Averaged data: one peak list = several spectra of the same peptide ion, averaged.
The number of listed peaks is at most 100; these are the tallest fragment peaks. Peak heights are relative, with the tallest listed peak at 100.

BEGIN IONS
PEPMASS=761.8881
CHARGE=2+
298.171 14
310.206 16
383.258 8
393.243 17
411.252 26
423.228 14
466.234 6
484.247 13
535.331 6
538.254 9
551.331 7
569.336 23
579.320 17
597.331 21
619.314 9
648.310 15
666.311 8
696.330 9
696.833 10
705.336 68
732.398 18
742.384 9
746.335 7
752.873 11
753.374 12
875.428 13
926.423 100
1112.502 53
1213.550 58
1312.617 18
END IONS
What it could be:
* LPVTWYPQDFTR - near certain
Formula: C73H103N17O19
Calculated mass: 1521.7616 Da
Share of listed intensity explained: 88%
Bonds covered: 8 of 11
Explained peaks: PVT internal at 298.171; b3 at 310.206; a4 at 383.258; b4-H2O at 393.243; b4 at 411.252; y3 at 423.228; PVTW internal at 484.247; y4 at 538.254; a5 at 569.336; b5-H2O at 579.320; b5 at 597.331; y5 at 666.311; y11-H2O²⁺ at 696.330; y11-H2O²⁺ M+1 at 696.833; y11²⁺ at 705.336; b6-H2O at 742.384; y6-NH3 at 746.335; parent-H2O²⁺ at 752.873; parent-H2O²⁺ M+1 at 753.374; y7 at 926.423; y8 at 1112.502; y9 at 1213.550; y10 at 1312.617

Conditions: Sample organism: Zea mays. Precursor fragmentation: CID.